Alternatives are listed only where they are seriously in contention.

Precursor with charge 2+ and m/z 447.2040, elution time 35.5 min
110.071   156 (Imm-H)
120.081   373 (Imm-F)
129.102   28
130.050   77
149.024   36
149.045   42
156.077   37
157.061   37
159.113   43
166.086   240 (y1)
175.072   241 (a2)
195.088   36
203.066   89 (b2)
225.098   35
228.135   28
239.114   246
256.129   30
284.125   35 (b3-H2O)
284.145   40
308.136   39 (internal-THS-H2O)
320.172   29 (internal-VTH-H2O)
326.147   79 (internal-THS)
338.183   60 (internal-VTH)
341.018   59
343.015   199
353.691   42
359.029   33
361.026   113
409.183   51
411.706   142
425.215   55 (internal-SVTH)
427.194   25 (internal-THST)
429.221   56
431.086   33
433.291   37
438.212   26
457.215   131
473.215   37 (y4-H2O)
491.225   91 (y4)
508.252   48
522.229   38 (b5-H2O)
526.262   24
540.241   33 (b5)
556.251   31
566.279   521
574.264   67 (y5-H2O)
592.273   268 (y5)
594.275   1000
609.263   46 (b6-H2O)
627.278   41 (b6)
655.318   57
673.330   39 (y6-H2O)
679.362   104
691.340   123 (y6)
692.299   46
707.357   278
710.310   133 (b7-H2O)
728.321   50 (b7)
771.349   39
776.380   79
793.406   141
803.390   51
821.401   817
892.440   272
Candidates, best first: {"DSVTHSTF": "near certain"}
Calculated mass: 892.3927 Da | Mass error: +0.9 ppm | Cleavages seen: 6 of 7 | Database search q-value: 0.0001 | Protein: ETS-related transcription factor Elf-5 (ELF5, Q9UKW6) | Organism: Homo sapiens | Measured neutral mass: 892.393 Da | Residues the ladder does not order: D1-S2

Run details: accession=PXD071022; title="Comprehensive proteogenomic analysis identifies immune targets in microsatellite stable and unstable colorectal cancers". The sample was sourced from Homo sapiens. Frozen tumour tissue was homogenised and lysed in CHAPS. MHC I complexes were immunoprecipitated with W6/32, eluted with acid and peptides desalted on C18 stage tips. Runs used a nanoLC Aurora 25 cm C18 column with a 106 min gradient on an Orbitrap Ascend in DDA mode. Recorded for this sample: material: primary tumor tissue (colon); clinical group: colorectal adenocarcinoma; extract: HLA class I peptides (W6/32 immunoprecipitation). No protease digestion was performed before the peptides were measured. MS used: Orbitrap Ascend.